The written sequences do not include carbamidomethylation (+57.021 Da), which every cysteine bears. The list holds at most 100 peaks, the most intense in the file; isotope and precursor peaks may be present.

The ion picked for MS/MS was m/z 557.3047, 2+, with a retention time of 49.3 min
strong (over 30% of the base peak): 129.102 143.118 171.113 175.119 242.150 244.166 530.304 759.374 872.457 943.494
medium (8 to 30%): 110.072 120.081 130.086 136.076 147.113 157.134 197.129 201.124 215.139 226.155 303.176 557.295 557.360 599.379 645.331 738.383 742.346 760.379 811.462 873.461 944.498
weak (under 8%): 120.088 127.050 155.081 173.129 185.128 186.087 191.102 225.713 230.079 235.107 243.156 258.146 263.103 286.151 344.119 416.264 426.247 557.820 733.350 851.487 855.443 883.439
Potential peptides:
  GLALNDNLQR - 99%
Matched intensity: 61%; Order not shown by the fragments: G1-L2
What each peak is: a2 (143.118), internal-LA-CO (157.134), b2 (171.113), y1 (175.119), internal-LA (185.128), internal-ND (230.079), b3 (242.150), b3 isotope (243.156), y2-NH3 (286.151), y2 (303.176), internal-NDN (344.119), y3 (416.264), y4 (530.304), y5 (645.331), y6-NH3 (742.346), y6 (759.374), y6 isotope (760.379), y7 (872.457), y7 isotope (873.461), y8 (943.494), y8 isotope (944.498)

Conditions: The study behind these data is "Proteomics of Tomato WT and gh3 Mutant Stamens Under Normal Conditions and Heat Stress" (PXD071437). Taxon: Solanum lycopersicum. Sample details: strain: Micro-Tom; material: stamens from 10 mm floral buds. Cleavage enzyme: trypsin. For these measurements the instrument was Q Exactive.